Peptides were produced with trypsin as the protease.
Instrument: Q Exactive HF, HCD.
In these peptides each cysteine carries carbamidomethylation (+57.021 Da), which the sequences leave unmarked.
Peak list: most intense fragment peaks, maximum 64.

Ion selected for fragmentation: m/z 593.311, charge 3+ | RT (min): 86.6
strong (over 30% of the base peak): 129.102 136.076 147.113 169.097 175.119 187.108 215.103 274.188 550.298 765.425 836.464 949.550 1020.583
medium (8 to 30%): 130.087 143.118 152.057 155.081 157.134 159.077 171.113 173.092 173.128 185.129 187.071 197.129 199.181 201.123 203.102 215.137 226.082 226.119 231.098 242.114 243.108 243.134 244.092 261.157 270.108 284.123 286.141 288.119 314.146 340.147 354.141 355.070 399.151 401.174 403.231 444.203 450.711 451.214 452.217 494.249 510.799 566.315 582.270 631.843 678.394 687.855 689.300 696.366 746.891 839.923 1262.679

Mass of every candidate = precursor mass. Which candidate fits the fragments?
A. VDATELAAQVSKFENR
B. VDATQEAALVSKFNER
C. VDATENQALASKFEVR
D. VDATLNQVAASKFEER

Best fit: C
The number of matched b and y ions is 8 for A, 6 for B, 17 for C and 6 for D.

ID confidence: firm, 99%
Annotated peaks: 155.081 (internal AT-18); 157.134 (internal AL-28); 159.077 (internal AS); 173.092 (internal AT); 175.119 (y1); 185.129 (internal AL); 187.071 (internal DA); 187.108 (a2); 203.102 (internal TE-28); 215.103 (b2); 226.082 (internal EN-18); 231.098 (internal TE); 243.108 (internal NQ); 244.092 (internal EN); 270.108 (internal DAT-18); 274.188 (y2); 286.141 (b3); 288.119 (internal DAT); 314.146 (internal NQA); 403.231 (y3); 510.799 (y9(2+)); 550.298 (y4); 566.315 (y10-17(2+)); 631.843 (y11(2+)); 678.394 (y5); 687.855 (y12-17(2+)); 696.366 (y12(2+)); 746.891 (y13(2+)); 765.425 (y6); 836.464 (y7); 839.923 (y15(2+)); 949.550 (y8); 1020.583 (y9); 1262.679 (y11)